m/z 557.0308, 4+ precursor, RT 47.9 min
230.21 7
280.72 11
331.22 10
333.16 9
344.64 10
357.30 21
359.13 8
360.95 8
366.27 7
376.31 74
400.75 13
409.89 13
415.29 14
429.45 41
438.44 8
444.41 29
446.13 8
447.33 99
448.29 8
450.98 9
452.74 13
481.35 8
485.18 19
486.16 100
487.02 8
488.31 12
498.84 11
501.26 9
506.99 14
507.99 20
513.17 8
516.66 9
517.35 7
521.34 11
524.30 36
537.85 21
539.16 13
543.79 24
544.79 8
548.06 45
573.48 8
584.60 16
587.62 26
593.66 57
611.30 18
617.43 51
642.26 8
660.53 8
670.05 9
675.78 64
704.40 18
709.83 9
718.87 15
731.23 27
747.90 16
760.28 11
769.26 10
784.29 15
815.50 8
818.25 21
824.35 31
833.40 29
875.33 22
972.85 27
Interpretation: [TMT6plex]-EDVSASGPS[Phospho]PEATQLAK[TMT6plex]
Probability: 0.98
Modified residues: a TMT 6/10/11-plex tag on the N-terminus, phosphorylation on S9 and a TMT 6/10/11-plex tag on K17 | Elemental formula: C86[13C]8H156N21[15N]2O36P | Precursor mass error: -4.0 ppm | Observed mass: 2224.094 Da | Stretches of unproven order: D2-A5, P8-S9, P10-A12
Assigned peaks:
280.72  y3^2+
331.22  a1
359.13  b1
366.27  b5^2+
376.31  y1
446.13  a2
447.33  y2
448.29  y2 iso1
521.34  b9-H3PO4^2+
543.79  y8^2+
642.26  b4-H2O
670.05  b12-H3PO4^2+
675.78  y10^2+
704.40  y11^2+
718.87  b12^2+
731.23  b5
747.90  y12^2+
769.26  b13^2+
784.29  b14-H3PO4^2+
824.35  b14-H2O^2+
833.40  b14^2+
875.33  b7

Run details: The sample was prepared from Homo sapiens. Sample details: strain: HEK293T; material: cells; extract: phosphopeptide enrichment (Fe-NTA); fraction: 4. Enzyme used for proteolysis: trypsin. Fragmentation by CID; spectra measured on Orbitrap Fusion Lumos. The fragment scans are low resolution (about ±0.5 m/z).